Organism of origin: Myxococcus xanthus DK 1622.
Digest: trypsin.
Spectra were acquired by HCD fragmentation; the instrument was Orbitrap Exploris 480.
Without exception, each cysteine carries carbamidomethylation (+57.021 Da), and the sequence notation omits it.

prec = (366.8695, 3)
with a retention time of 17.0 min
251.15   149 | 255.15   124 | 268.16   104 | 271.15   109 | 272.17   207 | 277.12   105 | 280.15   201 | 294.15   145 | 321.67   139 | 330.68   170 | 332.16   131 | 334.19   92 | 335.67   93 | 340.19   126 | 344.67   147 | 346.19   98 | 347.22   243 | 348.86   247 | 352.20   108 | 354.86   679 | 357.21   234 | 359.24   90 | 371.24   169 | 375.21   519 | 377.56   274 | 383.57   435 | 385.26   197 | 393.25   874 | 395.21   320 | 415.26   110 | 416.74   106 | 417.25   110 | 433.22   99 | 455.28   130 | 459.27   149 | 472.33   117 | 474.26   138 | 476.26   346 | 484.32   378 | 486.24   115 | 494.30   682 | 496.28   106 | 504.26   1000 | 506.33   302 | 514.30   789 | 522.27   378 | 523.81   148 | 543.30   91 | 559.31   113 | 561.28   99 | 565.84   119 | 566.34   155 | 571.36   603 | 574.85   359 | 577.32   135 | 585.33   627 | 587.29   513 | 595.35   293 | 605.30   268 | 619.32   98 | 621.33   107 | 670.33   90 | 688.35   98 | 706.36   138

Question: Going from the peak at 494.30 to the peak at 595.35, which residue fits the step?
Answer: Peak-to-peak difference 101.05; matches threonine (T), residue mass 101.05.

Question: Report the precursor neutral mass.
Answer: Result 1097.587 Da; calc: (m/z − 1.00728) × 3.

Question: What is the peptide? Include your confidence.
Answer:
1. ARFETTFVK (0.99)

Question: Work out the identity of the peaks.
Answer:
393.25,y3
494.30,y4
595.35,y5
375.21,b3
504.26,b4
605.30,b5
706.36,b6
587.29,b5-H2O
294.15,b5-H2O^2+
688.35,b6-H2O
344.67,b6-H2O^2+
347.22,a3
476.26,a4
433.22,internal RFE

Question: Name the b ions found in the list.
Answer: b3, b4, b5 and b6.